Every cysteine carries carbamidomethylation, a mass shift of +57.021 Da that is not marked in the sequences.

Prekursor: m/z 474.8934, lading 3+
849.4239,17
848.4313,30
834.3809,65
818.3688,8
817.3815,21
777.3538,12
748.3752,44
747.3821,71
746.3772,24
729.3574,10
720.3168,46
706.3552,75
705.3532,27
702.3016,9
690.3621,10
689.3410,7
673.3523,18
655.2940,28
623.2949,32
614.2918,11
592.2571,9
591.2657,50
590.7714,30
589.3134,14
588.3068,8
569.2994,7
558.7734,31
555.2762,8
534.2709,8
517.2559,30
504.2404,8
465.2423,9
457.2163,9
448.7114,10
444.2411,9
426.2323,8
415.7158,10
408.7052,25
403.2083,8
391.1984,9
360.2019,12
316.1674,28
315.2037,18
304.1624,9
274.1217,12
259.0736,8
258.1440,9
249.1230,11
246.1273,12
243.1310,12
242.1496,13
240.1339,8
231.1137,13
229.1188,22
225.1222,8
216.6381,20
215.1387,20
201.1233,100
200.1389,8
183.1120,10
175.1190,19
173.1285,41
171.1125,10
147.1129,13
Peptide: IEM(+15.99)SSLDGENRR (fairly high)
Calculated monoisotopic mass: 1421.6569 Da
Precursor mass error: +1.0 ppm
Order taken from the database: S4-D7, G8-R11
Peak identities: y1 at 175.12, a2 at 215.14, b2-H2O at 225.12, b2 at 243.13, y5^2 at 316.17, y9^2 at 517.26, y10-CH4SO^2 at 558.77, y10^2 at 590.77, y11-CH4SO^2 at 623.29, y11^2 at 655.29

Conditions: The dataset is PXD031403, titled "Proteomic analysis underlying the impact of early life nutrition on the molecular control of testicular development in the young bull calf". The sample was sourced from Bos taurus. Sample conditions: material: testes parenchyma. The digest was prepared with trypsin. Acquired on Q Exactive with HCD.